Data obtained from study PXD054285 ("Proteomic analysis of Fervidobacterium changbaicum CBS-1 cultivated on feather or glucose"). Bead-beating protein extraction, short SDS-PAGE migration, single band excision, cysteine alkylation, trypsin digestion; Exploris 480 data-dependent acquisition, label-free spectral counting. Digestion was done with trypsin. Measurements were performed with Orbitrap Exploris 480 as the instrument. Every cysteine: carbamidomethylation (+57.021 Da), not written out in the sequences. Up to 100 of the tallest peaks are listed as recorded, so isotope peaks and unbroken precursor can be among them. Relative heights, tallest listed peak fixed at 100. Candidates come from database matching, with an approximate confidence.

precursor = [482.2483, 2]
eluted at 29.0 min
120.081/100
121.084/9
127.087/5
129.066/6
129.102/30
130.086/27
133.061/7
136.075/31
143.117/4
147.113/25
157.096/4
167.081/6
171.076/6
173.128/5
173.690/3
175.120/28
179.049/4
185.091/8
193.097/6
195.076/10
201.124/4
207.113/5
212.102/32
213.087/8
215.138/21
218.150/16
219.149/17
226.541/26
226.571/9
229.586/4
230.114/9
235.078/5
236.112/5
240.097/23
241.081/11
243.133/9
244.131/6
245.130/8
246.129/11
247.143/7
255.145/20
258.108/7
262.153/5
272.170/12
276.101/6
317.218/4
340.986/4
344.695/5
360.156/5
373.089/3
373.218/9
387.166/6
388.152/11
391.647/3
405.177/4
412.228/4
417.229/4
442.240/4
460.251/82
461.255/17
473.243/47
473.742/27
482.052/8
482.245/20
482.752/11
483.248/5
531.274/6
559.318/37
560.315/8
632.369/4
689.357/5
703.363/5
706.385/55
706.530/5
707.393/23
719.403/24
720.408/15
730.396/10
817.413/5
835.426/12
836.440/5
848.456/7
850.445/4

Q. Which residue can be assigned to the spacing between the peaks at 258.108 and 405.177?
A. They sit 147.069 apart, and that matches phenylalanine (F) (residue mass 147.068).

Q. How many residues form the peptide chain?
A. It contains 8 residues.

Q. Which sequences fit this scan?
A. QEFVSTPR (99%)

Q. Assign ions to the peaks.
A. 120.081 (Imm-F); 121.084 (Imm-F M+1); 175.120 (y1+); 219.149 (internal FV-CO); 230.114 (a2+); 240.097 (b2-H2O+); 241.081 (b2-NH3+); 247.143 (internal FV); 255.145 (y2-NH3+); 258.108 (b2+); 272.170 (y2+); 344.695 (y6-H2O++); 373.218 (y3+); 387.166 (b3-H2O+); 388.152 (b3-NH3+); 405.177 (b3+); 442.240 (y4-H2O+); 460.251 (y4+); 461.255 (y4+ M+1); 473.243 (p-H2O++); 473.742 (p-H2O++ M+1); 482.245 (p++); 559.318 (y5+); 689.357 (y6-NH3+); 706.385 (y6+); 707.393 (y6+ M+1); 817.413 (y7-H2O+); 835.426 (y7+)

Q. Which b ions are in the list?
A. b2 and b3.

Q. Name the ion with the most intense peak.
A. The ion Imm-F accounts for m/z 120.081: the immonium ion of phenylalanine.

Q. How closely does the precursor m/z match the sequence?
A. The theoretical m/z is 482.2483, which gives an error of -0.1 ppm.